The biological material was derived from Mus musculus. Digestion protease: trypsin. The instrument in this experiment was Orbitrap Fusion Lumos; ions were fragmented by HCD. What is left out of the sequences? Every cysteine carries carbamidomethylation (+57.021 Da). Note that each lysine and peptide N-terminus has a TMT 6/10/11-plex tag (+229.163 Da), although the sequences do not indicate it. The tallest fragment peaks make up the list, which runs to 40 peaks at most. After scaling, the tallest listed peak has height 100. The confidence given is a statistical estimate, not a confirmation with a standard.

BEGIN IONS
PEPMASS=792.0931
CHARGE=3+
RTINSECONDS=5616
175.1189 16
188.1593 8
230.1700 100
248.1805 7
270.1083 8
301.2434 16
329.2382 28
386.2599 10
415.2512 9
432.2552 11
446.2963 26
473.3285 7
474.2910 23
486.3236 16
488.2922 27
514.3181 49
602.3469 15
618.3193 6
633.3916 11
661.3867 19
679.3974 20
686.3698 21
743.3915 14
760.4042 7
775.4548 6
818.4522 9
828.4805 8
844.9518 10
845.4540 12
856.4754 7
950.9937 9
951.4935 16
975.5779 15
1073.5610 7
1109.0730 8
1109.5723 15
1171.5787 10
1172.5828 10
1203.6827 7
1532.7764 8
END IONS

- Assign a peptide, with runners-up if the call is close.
  PFPDGLAEDIDKGEVSAR (0.99)

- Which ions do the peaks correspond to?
  175.1189 y1+
230.1700 intact tag
270.1083 int(PDG)
432.2552 y4+
446.2963 a2+
474.2910 b2+
488.2922 y7++
602.3469 y9++
618.3193 y6+
686.3698 b4+
743.3915 b5+
828.4805 a6+
844.9518 y14++
845.4540 y14++ 13C
856.4754 b6+
950.9937 y16++
951.4935 y16++ 13C
975.5779 y7+
1171.5787 b9+
1172.5828 b9+ 13C
1203.6827 y9+

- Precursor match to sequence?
  By calculation the m/z is 792.0933, which means an error of -0.3 ppm.